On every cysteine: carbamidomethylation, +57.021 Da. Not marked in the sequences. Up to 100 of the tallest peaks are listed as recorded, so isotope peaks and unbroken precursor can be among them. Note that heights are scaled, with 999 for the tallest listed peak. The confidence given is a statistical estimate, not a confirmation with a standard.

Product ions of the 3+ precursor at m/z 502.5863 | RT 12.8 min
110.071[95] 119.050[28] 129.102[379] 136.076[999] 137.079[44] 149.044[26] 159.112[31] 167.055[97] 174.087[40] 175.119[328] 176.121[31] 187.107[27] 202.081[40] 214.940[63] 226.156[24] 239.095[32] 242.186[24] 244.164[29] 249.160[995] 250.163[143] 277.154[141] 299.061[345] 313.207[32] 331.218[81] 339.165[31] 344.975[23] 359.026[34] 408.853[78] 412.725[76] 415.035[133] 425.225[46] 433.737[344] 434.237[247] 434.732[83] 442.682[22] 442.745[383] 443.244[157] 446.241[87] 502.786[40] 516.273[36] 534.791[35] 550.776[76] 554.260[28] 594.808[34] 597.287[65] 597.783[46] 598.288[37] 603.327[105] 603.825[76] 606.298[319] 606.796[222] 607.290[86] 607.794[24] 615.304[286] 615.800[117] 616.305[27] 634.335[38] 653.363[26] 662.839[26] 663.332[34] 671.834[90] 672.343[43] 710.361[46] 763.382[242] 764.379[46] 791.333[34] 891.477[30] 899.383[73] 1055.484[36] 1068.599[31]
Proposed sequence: YIETDPANRDRR - very high, 99%
Modifications: none
Molecular formula: C62H100N22O22
Calculated monoisotopic mass: 1504.7383 Da
Bond coverage: 7 of 11
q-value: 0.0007
Residues the ladder does not order: T4-D5, P6-R9
Fragment matches: 136.076 -> immonium Y; 137.079 -> immonium Y iso1; 175.119 -> y1; 176.121 -> y1 iso1; 249.160 -> a2; 250.163 -> a2 iso1; 277.154 -> b2; 313.207 -> y2-H2O; 331.218 -> y2; 433.737 -> y7-H2O++; 434.237 -> y7-H2O++ iso1; 442.745 -> y7++; 443.244 -> y7++ iso1; 446.241 -> y3; 550.776 -> y9++; 606.298 -> y10-H2O++; 606.796 -> y10-H2O++ iso1; 615.304 -> y10++; 615.800 -> y10++ iso1; 616.305 -> y10++ iso2; 662.839 -> y11-H2O++; 663.332 -> y11-NH3++; 671.834 -> y11++

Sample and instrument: The biological source of the sample is Homo sapiens. Conditions of this sample: material: depleted plasma; treatment: adalimumab; clinical group: axial spondyloarthritis, responder. Digestion: trypsin. Data acquired on Q Exactive HF.